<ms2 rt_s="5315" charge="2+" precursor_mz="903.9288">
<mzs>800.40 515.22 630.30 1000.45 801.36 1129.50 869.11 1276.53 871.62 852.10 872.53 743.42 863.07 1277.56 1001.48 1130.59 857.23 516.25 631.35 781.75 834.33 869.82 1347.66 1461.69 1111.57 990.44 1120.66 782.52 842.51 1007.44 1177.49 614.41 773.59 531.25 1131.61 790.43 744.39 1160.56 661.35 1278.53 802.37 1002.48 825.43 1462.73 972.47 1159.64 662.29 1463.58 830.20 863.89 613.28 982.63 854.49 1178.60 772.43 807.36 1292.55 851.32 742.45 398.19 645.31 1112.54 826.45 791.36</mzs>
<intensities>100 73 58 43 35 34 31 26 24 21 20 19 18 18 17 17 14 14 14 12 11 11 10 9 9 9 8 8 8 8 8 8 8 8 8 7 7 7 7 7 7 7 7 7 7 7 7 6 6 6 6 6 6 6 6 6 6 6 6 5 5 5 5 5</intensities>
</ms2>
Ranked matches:
- MLTNAM(ox)EVTGLDGNYR(+6) | very high
Share of listed intensity explained: 67%
Protein: Serine/threonine-protein kinase mTOR (MTOR, P42345)
Protein positions: 2382-2397
Order not fixed by the main ion series: M1-L2, V8-T9, G13-R16
Explained peaks:
- y_4+, 515.22
- y_4+ M+1, 516.25
- b_5+, 531.25
- y_5-NH3+, 613.28
- y_5+, 630.30
- y_5+ M+1, 631.35
- b_6-NH3+, 661.35
- y_6+, 743.42
- y_6+ M+1, 744.39
- y_14++, 781.75
- b_7-NH3+, 790.43
- b_7-NH3+ M+1, 791.36
- y_7+, 800.40
- y_7+ M+1, 801.36
- b_7+, 807.36
- y_9-H2O+, 982.63
- b_9-NH3+, 990.44
- y_9+, 1000.45
- y_9+ M+1, 1001.48
- b_9+, 1007.44
- y_10-H2O+, 1111.57
- y_10+, 1129.50
- y_10+ M+1, 1130.59
- b_11-H2O+, 1159.64
- b_11-NH3+, 1160.56
- b_11+, 1177.49
- b_11+ M+1, 1178.60
- y_11+, 1276.53
- y_11+ M+1, 1277.56
- b_12+, 1292.55
- y_12+, 1347.66
- y_13+, 1461.69
- y_13+ M+1, 1462.73

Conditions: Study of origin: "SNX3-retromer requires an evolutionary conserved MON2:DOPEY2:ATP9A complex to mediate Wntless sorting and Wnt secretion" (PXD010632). Taxonomy: Homo sapiens. Experimental condition: strain: RPE-1; material: cell lysate; extract: GFP nanotrap immunoprecipitation; silac channels: GFP (light), GFP-SNX3 (medium), GFP-SNX12 (heavy). The peptides result from digestion with trypsin. The fragmentation method was CID, and the measurements were made on LTQ Orbitrap Velos. MS2 resolution: low (0.5 m/z tolerance).